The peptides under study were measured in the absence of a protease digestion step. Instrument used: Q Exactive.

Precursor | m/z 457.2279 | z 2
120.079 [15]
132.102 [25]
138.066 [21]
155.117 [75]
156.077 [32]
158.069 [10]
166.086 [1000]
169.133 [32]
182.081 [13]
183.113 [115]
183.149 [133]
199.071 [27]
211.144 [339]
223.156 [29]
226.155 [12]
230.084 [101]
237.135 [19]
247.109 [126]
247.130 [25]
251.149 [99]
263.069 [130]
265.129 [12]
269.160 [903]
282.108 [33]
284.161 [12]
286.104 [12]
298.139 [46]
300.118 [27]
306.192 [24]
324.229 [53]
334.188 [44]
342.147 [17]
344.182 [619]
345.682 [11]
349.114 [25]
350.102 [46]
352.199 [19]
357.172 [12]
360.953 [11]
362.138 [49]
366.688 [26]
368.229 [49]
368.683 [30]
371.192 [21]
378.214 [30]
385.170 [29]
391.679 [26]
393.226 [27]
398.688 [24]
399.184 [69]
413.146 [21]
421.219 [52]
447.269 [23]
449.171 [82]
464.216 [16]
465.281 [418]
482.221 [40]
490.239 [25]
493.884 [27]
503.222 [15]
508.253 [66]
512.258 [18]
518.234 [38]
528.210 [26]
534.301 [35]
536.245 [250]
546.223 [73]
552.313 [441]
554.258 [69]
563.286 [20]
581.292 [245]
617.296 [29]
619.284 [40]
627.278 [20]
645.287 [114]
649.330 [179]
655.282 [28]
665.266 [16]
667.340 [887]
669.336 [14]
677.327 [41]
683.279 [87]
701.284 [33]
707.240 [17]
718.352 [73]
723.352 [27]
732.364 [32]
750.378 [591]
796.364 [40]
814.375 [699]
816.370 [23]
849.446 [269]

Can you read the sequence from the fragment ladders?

The precursor at m/z 457.2279, charge 2+, has a neutral mass of 912.441 Da.

Reading the y ions from the C-terminus, with water plus a proton (19.018) as the start:
y1 132.102: +113.084 = L/I
y2 269.160: +137.058 = H
y3 368.229: +99.069 = V
y4 465.281: +97.052 = P
y5 552.313: +87.032 = S
y6 667.340: +115.027 = D
y7 814.375: +147.035 = M(+15.99)
From the final y ion to the full peptide (MH+): 99.07 = V

b series | from N-terminus | start H+ (1.007):
b2 247.109: +246.102 = a gap (could be M(+15.99) + V, in either order)
b3 362.138: +115.029 = D
b4 449.171: +87.033 = S
b5 546.223: +97.052 = P
b6 645.287: +99.064 = V
End of the b ladder to MH+ - H2O: 250.15 = a gap (could be H + L/I, in either order)

It matches VM[Oxidation]DSPVHL, which is 912.438 Da by calculation. Telling L from I takes more than these masses.

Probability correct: 99%
Fragment matches: {"132.102": "y(1)", "183.113": "b(2)-CH4SO", "237.135": "VH internal", "247.109": "b(2)", "251.149": "y(2)-H2O", "263.069": "M[Oxidation]D internal", "269.160": "y(2)", "282.108": "DSP-H2O internal", "284.161": "SPV internal", "298.139": "b(3)-CH4SO", "300.118": "DSP internal", "334.188": "PVH internal", "350.102": "M[Oxidation]DS internal", "362.138": "b(3)", "368.229": "y(3)", "385.170": "b(4)-CH4SO", "391.679": "b(7)²⁺", "398.688": "y(7)-H2O²⁺", "399.184": "DSPV internal", "421.219": "SPVH internal", "447.269": "y(4)-H2O", "449.171": "b(4)", "465.281": "y(4)", "482.221": "b(5)-CH4SO", "528.210": "b(5)-H2O", "534.301": "y(5)-H2O", "546.223": "b(5)", "552.313": "y(5)", "581.292": "b(6)-CH4SO", "617.296": "a(6)", "627.278": "b(6)-H2O", "645.287": "b(6)", "649.330": "y(6)-H2O", "667.340": "y(6)", "718.352": "b(7)-CH4SO", "750.378": "y(7)-CH4SO", "796.364": "y(7)-H2O", "814.375": "y(7)"}